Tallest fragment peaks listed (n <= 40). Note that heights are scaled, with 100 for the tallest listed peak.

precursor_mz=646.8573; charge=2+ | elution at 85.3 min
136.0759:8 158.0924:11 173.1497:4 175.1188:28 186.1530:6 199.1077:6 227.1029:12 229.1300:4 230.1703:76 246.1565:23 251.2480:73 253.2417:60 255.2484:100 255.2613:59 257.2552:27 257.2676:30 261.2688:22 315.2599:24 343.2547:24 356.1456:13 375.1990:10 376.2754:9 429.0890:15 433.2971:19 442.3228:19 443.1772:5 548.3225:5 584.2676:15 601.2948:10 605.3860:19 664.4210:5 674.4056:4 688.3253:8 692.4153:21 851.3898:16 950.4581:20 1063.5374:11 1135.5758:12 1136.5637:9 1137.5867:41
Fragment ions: 136.0759 [Imm-Y], 158.0924 [y1-NH3], 175.1188 [y1], 229.1300 [y2-NH3], 230.1703 [cleaved tag], 246.1565 [y2], 315.2599 [a1], 343.2547 [b1], 356.1456 [int(PEE)], 375.1990 [y3], 442.3228 [b2], 443.1772 [int(SPEE)], 584.2676 [y5-NH3], 601.2948 [y5], 605.3860 [b3], 664.4210 [a4], 674.4056 [b4-H2O], 688.3253 [y6], 692.4153 [b4], 851.3898 [y7], 950.4581 [y8]
ID: [TMT6plex]-IVYSPEEAR, 99%
PTMs: a TMT 6/10/11-plex tag on the N-terminus | Theoretical neutral mass: 1291.6975 Da | Precursor mass error: +2.0 ppm | Explained intensity: 41% | Bonds covered: 7 of 8 | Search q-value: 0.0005 | Protein match: Succinate--CoA ligase [ADP-forming] subunit beta, mitochondrial (SUCLA2, A0A3Q2DKI6) | Location: 124-132 | Observed mass: 1291.700 Da | Stretches of unproven order: P5-E6

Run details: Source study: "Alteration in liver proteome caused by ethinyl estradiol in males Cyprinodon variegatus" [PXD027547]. The sample material stems from Cyprinodon variegatus. Sample details: run type: fraction series; material: liver; sex: male; TMT mix: 5 ethinyl estradiol 100 ng/L pools and 5 solvent control (DMSO) pools; time: 7 days exposure. For digestion, trypsin was used. Instrument of acquisition: LTQ Orbitrap Elite.